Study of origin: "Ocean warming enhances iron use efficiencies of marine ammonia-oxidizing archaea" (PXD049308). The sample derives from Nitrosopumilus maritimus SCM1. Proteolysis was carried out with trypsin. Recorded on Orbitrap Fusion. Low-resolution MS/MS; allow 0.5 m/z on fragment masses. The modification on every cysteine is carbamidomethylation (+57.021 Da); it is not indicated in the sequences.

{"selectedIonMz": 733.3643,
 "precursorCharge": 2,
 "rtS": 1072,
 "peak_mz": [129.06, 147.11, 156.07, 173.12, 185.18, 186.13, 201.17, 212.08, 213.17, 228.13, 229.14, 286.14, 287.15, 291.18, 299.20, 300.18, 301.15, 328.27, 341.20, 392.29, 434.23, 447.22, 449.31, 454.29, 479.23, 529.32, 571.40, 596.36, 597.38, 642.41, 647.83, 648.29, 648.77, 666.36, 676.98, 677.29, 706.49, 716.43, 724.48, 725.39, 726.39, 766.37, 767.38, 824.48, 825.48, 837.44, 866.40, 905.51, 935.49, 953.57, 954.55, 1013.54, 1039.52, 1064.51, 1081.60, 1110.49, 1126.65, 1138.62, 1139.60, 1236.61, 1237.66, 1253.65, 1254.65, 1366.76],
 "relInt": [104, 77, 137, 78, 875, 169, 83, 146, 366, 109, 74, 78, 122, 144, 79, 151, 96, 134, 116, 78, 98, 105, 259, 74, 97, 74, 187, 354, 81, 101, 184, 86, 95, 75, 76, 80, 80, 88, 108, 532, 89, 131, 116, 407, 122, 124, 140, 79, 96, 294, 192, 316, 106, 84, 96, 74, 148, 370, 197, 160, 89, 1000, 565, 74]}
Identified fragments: 1253.65 is y12 | 185.18 is a2 | 1254.65 is y12 13C | 725.39 is y7 | 824.48 is y8 | 1138.62 is y11 | 213.17 is b2 | 596.36 is y6 | 953.57 is y9 | 449.31 is y5 | 1139.60 is y11 13C | 954.55 is y9 13C | 1236.61 is y12-NH3 | 300.18 is a3 | 291.18 is y3 | 328.27 is b3 | 825.48 is y8 13C | 642.41 is b6 | 935.49 is y9-H2O | 1081.60 is y10 | 726.39 is y7 13C | 1237.66 is y12-NH3 13C | 1064.51 is y10-NH3 | 597.38 is y6 13C | 392.29 is y4 | 147.11 is y1 | 1366.76 is y13
Interpretation: VIDGQEVEFGTSGK [confident, 99%]
Mods: none
Precursor error: +3.0 ppm
Matched intensity: 63%
Bond coverage: 12 of 13
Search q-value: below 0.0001
Protein: DUF3179 domain-containing protein (Nmar_1096, A9A4L4)
Species: Nitrosopumilus maritimus
Neutral mass: 1464.714 Da
Order not shown by the fragments: S12-G13